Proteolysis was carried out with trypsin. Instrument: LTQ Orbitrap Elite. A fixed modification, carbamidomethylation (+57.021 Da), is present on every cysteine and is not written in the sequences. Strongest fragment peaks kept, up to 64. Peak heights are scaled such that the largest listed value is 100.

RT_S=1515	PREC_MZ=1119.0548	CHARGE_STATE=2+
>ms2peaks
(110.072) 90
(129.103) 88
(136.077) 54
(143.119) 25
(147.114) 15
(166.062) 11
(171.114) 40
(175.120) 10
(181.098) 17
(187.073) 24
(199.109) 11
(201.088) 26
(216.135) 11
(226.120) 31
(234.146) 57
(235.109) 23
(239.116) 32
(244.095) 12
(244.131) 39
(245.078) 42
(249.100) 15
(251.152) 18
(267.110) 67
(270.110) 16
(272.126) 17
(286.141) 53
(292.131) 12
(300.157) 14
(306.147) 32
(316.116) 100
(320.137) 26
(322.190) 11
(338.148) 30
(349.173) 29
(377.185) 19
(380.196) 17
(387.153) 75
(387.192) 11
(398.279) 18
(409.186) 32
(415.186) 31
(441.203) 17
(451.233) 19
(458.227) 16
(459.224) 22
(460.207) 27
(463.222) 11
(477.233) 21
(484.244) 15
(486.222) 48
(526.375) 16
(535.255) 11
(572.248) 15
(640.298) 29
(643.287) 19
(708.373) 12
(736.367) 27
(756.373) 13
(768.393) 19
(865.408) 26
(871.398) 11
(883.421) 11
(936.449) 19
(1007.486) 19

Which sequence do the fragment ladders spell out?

Precursor m/z 1119.0548, charge 2+, neutral mass 2236.095 Da.

Stepping through the y ions from the C-terminus, beginning from water plus a proton (19.018):
y1 147.114: +128.096 = K
y2 234.146: +87.032 = S
y3 349.173: +115.027 = D
y4 477.233: +128.060 = Q
y5 640.298: +163.065 = Y
y6 768.393: +128.095 = K
y7 883.421: +115.028 = D
Remainder from the last y ion to MH+: 1353.68 = a gap (residues unknown)

The b ladder begins at 1.007 (a proton) and is read from the N-terminus:
b2 171.114: +170.107 = a gap that could be A + V, or G + L/I
b3 286.141: +115.027 = D
b4 415.186: +129.045 = E
b5 486.222: +71.036 = A
b7 736.367: +250.145 = a gap that could be H + L/I
b8 865.408: +129.041 = E
b9 936.449: +71.041 = A
b10 1007.486: +71.037 = A

b 1007.486 plus y 883.421 differs from the neutral mass plus two protons by 347.20 = a gap (residues unknown)

Together the steps give {170.107}DEA{250.145}EAA{347.20}DKYQDSK, with each open stretch written as its mass.

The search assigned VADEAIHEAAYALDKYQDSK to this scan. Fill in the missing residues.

The gap of 170.107 is VA, calculated 170.106.
The gap of 250.145 is IH, calculated 250.143.
The gap of 347.20 is YAL, calculated 347.185.
Total: 2236.065 Da calculated, 2236.095 Da from the precursor.

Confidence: 0.99
What each peak is: 147.114: y1; 234.146: y2; 349.173: y3; 477.233: y4; 640.298: y5; 768.393: y6; 883.421: y7; 171.114: b2; 286.141: b3; 415.186: b4; 486.222: b5; 736.367: b7; 865.408: b8; 936.449: b9; 1007.486: b10; 129.103: y1-H2O; 216.135: y2-H2O; 459.224: y4-H2O; 460.207: y4-NH3; 143.119: a2; 387.192: a4; 458.227: a5; 708.373: a7; 272.126: internal-EAA; 300.157: internal-ALD; 306.147: internal-AAY; 316.116: internal-ADE; 320.137: internal-HEA-H2O; 322.190: internal-AIH; 338.148: internal-HEA; 377.185: internal-AAYA; 380.196: internal-IHE; 387.153: internal-ADEA; 409.186: internal-HEAA; 451.233: internal-EAIH; 463.222: internal-YALD; 535.255: internal-DKYQ; 110.072: imm(H); 136.077: imm(Y)